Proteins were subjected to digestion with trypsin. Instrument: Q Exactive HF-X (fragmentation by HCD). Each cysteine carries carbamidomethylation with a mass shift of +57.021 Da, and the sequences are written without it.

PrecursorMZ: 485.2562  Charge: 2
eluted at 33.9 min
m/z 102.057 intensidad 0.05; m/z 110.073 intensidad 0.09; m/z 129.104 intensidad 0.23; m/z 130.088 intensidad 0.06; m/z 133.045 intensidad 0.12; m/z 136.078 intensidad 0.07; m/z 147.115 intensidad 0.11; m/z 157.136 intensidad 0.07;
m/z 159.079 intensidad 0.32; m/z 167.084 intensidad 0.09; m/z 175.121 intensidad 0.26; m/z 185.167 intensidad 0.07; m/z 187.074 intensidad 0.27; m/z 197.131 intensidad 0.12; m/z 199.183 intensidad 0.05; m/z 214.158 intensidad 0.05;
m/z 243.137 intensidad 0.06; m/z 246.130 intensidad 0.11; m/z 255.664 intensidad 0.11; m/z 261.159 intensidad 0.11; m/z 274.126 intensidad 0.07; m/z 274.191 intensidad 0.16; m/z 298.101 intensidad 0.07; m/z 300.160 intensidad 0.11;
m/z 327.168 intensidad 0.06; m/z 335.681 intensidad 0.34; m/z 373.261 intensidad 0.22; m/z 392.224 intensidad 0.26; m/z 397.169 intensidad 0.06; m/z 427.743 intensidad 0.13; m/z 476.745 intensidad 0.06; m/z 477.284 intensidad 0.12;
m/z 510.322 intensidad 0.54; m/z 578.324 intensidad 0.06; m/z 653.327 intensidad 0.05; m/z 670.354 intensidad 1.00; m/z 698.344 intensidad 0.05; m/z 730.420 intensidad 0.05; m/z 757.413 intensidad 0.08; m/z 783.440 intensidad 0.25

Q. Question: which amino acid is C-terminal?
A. That is arginine (R).

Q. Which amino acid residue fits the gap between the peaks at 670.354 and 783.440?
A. The residue mass of leucine or isoleucine (L/I) is 113.084, which matches the gap of 113.086.

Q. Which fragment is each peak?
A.
| m/z | ion |
|---|---|
| 110.073 | Imm-H |
| 133.045 | Imm-C(cam) |
| 159.079 | a2+ |
| 175.121 | y1+ |
| 187.074 | b2+ |
| 246.130 | int IC-CO |
| 255.664 | y4++ |
| 274.126 | int IC |
| 274.191 | y2+ |
| 298.101 | int CH |
| 300.160 | b3+ |
| 327.168 | y5-NH3++ |
| 335.681 | y5++ |
| 373.261 | y3+ |
| 392.224 | y6++ |
| 397.169 | int CHV |
| 427.743 | y7++ |
| 476.745 | precursor-NH3++ |
| 510.322 | y4+ |
| 653.327 | y5-NH3+ |
| 670.354 | y5+ |
| 783.440 | y6+ |

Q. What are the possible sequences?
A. DAICHVVR 99%

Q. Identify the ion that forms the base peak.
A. m/z 670.354, ion y5+, the last 5 residues (CHVVR), charge 1+.

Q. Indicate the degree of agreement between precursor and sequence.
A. The error is +12.0 ppm, given a calculated m/z of 485.2504.

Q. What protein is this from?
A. Ribosome-binding ATPase YchF (ychF, A0A2R8A441, Carnobacterium divergens), residues 98 to 105 (other genes whose proteins hold it: 2).

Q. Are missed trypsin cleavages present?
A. There are none.